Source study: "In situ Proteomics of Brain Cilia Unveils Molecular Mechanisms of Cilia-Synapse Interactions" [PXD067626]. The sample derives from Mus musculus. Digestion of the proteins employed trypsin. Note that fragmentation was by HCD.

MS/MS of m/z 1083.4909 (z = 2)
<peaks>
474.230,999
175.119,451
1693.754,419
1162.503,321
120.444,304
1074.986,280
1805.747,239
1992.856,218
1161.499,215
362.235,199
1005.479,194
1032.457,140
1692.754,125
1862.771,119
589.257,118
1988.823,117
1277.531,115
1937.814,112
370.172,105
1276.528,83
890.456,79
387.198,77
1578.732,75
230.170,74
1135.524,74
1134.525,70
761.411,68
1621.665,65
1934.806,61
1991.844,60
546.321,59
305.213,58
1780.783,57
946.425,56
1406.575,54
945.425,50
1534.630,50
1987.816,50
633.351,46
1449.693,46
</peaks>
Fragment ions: y1 at 175.119 | intact tag at 305.213 | b1 at 362.235 | y3-NH3 at 370.172 | y3 at 387.198 | y4 at 474.230 | b3 at 546.321 | y5 at 589.257 | b4 at 633.351 | b5 at 761.411 | b6 at 890.456 | y9 at 945.425 | y9 isotope at 946.425 | b7 at 1005.479 | y10 at 1032.457 | p-NH3^2 at 1074.986 | b8 at 1134.525 | b8 isotope at 1135.524 | y11 at 1161.499 | y12 at 1276.528 | y12 isotope at 1277.531 | b14 at 1692.754 | b17 at 1991.844
Sequence: (tmtpro)-GPSSQEDESGGLEDSPDR
Chance of being right: 0.99
Chemical formula: C80[13C]7H137N23[15N]2O39; Calculated mass: 2164.9681 Da; Precursor error: -0.4 ppm; Matched intensity: 61%; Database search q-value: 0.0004; Source protein: Band 4.1-like protein 1 (Epb41l1, Q9Z2H5); Taxon: Mus musculus; Residues whose order the peaks leave open: P2-S3, G10-E13, P16-D17